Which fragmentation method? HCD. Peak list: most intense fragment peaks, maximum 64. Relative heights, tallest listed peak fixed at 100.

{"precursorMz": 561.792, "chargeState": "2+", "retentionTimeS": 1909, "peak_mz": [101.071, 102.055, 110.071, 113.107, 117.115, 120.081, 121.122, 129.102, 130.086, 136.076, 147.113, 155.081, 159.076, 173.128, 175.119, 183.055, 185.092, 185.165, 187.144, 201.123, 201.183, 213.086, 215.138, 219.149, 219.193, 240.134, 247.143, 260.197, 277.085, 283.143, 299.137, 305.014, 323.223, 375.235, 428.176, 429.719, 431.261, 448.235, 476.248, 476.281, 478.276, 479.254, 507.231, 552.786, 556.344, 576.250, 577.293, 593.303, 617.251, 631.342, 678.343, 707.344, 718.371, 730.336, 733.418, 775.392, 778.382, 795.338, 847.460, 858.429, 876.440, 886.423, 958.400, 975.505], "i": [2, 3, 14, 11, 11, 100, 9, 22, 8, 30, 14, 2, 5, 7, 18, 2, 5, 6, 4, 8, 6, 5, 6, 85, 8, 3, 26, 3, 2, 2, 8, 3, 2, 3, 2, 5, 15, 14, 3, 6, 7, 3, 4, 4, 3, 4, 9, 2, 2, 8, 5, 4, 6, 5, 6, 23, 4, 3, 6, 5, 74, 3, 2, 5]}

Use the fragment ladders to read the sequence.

The precursor appears at m/z 561.792 with charge 2+; its neutral mass is 1121.569 Da.

The y ions, taken from the C-terminus, build up from water plus a proton (19.018):
y1 147.113: +128.095 = K
y2 260.197: +113.084 = L/I
y4 431.261: +171.064 = a mass that would fit G + N
y6 631.342: +200.081 = a mass that would fit A + E
y7 718.371: +87.029 = S
y8 775.392: +57.021 = G
y9 876.440: +101.048 = T
y10 975.505: +99.065 = V
Gap between the last y ion and the whole peptide (MH+): 147.07 = F

Putting the steps together: FVTGS[gap 200.081][gap 171.064]LK. This is not a full sequence. Mass does not tell L from I, so L stands for either.

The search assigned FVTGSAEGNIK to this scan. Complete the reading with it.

- AE: calculated 200.080, observed 200.081
- GN: calculated 171.064, observed 171.064
Peptide mass: 1121.572 Da (calculated).

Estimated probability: 99%
What each peak is:
120.081 imm. F
219.149 a2
876.440 y9
247.143 b2
775.392 y8
129.102 y1-H2O
431.261 y4
147.113 y1
130.086 y1-NH3
631.342 y6
201.123 internal VT
173.128 internal VT-CO
718.371 y7
159.076 internal TG
429.719 y9-H2O++
975.505 y10
858.429 y9-H2O
552.786 precursor-H2O++
102.055 imm. E
260.197 y2
479.254 y10-H2O++